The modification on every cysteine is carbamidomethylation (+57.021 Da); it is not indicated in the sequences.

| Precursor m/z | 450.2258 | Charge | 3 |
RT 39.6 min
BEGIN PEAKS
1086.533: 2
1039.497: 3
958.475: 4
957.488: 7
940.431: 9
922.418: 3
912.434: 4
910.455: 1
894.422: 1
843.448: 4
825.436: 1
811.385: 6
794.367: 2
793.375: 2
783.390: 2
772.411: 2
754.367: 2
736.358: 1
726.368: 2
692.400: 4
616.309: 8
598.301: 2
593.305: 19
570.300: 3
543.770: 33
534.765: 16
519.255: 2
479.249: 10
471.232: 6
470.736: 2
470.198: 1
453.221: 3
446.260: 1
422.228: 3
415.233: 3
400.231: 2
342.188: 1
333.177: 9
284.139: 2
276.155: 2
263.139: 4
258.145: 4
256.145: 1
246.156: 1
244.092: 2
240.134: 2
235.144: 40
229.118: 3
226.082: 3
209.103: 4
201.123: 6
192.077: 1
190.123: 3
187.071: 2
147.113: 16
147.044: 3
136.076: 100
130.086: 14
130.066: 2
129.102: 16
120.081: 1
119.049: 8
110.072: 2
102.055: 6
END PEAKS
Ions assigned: 147.113 y1, 276.155 y2, 333.177 y3, 519.255 y4, 616.309 y5, 772.411 y6, 843.448 y7, 422.228 y7++, 957.488 y8, 479.249 y8++, 1086.533 y9, 543.770 y9++, 593.305 y10++, 263.139 b2, 129.102 y1-H2O, 130.086 y1-NH3, 258.145 y2-H2O, 130.066 y2-NH3++, 598.301 y5-H2O, 825.436 y7-H2O, 470.736 y8-NH3++, 534.765 y9-H2O++, 235.144 a2, 187.071 int(GE), 201.123 int(VE-CO), 226.082 int(EN-H2O), 229.118 int(VE), 244.092 int(EN), 256.145 int(PW-CO), 284.139 int(PW), 342.188 int(NAR), 471.232 int(ENAR), 102.055 imm(E), 136.076 imm(Y)
Peptide: YVENARPWGEK, confident
Modifications: none | Elemental formula: C61H89N17O18 | Calculated mass: 1347.6571 Da | Precursor error: -1.2 ppm | Intensity explained: 80% | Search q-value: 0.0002 | Residues whose order the peaks leave open: none

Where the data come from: Sample: Segatella baroniae B14. Conditions of this sample: strain: B14; material: cells; medium: M2-B. Digestion was done with trypsin. Instrument: Q Exactive HF; fragmentation: HCD.